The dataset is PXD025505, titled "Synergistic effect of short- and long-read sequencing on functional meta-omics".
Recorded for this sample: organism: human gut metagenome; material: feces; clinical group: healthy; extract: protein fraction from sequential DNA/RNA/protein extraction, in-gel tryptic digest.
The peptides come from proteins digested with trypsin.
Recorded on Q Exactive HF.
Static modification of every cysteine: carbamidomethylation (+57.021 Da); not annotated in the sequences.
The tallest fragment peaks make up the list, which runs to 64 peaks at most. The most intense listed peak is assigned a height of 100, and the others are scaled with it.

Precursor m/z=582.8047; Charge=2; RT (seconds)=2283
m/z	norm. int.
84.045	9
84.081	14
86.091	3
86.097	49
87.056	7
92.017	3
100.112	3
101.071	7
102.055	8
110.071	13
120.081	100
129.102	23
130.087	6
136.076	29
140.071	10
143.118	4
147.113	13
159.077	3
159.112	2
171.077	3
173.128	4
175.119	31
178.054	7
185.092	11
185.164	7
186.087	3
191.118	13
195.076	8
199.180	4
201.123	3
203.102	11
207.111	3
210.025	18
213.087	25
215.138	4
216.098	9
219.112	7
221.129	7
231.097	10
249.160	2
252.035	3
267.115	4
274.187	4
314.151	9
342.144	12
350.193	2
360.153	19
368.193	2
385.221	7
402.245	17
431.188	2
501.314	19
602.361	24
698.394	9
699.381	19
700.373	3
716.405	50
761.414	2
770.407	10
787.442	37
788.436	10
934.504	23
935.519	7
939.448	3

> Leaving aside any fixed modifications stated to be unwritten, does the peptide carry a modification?
The answer is no.

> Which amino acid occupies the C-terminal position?
Arginine, R.

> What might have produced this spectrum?
ETFANTVQVR
Posterior probability: 0.99

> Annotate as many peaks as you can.
175.12 [y1] | 274.19 [y2] | 402.25 [y3] | 501.31 [y4] | 602.36 [y5] | 716.41 [y6] | 787.44 [y7] | 934.50 [y8] | 231.10 [b2] | 385.22 [y3-NH3] | 698.39 [y6-H2O] | 699.38 [y6-NH3] | 350.19 [y6-NH3++] | 213.09 [b2-H2O] | 360.15 [b3-H2O] | 431.19 [b4-H2O] | 102.06 [a1] | 203.10 [a2] | 173.13 [int(TV-CO)] | 186.09 [int(AN)] | 191.12 [int(FA-CO)] | 201.12 [int(TV)] | 216.10 [int(NT)] | 219.11 [int(FA)] | 84.05 [imm. E-H2O] | 87.06 [imm. N] | 101.07 [imm. Q] | 120.08 [imm. F]

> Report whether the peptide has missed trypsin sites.
None.

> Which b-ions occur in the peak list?
b2.

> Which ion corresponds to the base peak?
What appears at m/z 120.081 is imm. F, namely the immonium ion of phenylalanine.